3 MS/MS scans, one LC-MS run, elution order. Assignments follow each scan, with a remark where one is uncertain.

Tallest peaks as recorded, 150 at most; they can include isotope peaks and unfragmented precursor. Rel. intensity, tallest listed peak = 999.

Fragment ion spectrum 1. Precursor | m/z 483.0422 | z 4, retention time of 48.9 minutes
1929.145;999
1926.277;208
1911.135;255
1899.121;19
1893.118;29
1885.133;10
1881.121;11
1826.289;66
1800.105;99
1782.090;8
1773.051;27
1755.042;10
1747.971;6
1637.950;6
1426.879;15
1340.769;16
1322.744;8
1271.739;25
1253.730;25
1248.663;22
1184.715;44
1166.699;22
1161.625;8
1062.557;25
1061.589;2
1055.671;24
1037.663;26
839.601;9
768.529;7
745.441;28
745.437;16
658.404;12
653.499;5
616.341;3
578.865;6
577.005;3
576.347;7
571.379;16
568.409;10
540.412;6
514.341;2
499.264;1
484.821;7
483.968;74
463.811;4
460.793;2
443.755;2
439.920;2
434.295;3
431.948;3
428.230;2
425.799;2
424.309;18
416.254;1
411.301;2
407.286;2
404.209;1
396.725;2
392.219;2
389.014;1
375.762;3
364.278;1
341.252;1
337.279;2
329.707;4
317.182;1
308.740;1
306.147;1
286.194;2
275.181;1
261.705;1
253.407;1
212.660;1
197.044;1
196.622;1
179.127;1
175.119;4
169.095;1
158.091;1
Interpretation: not identified

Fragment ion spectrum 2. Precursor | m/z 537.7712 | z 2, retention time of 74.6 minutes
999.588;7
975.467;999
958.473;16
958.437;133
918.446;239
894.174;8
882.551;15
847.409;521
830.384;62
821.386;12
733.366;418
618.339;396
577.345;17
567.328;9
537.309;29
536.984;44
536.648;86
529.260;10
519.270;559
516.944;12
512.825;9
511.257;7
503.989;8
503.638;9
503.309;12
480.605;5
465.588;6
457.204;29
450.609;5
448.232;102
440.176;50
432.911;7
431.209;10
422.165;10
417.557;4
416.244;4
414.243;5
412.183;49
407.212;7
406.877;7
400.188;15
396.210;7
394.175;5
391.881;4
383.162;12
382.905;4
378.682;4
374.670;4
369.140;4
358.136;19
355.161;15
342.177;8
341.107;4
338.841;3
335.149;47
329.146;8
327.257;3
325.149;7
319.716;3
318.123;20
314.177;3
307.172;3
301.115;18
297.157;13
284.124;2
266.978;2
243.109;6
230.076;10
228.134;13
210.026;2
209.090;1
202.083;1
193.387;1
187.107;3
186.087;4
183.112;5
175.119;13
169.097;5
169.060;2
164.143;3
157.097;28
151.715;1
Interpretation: VGANDVAIC(cam)R
Probability: 99%
Modified residues: carbamidomethylation on C9; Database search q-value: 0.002; Order taken from the database: none
Annotated peaks: 157.10 b2, 175.12 y1, 186.09 int. AN, 202.08 int. ND-CO, 228.13 b3, 230.08 int. ND, 243.11 int. GAN, 301.12 int. AND, 318.12 y2-NH3, 325.15 b4-NH3, 329.15 int. NDV, 335.15 y2, 342.18 b4, 358.14 int. GAND, 431.21 y3-NH3, 440.18 b5-NH3, 448.23 y3, 457.20 b5, 519.27 y4, 529.26 parent-NH3^2+, 618.34 y5, 733.37 y6, 830.38 y7-NH3, 847.41 y7, 918.45 y8, 958.44 y9-NH3, 975.47 y9

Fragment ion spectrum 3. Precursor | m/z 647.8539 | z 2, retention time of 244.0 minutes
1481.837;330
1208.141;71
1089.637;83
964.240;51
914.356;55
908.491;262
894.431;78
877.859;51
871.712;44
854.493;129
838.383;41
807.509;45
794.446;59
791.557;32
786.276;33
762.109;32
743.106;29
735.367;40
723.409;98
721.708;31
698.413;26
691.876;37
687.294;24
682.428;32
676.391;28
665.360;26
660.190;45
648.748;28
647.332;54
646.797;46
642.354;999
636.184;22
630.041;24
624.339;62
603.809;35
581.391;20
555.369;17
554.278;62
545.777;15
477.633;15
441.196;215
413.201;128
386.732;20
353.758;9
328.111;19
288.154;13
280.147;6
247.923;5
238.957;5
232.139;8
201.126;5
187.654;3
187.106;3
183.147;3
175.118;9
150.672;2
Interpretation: (pyro)-QTDLLVPLAEGR
Probability: 90%
Modified residues: cyclisation to pyroglutamate on the N-terminus; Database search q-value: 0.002; Order taken from the database: Q1-D3, P7-E10
Annotated peaks: 175.12 y1, 232.14 y2, 328.11 b3, 413.20 a4, 441.20 b4, 554.28 b5, 624.34 y6-H2O, 642.35 y6, 723.41 y7-H2O, 854.49 y8

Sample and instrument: Organism of origin: Physcomitrium patens. The proteins underwent trypsin digestion. Spectra from LTQ Orbitrap Velos.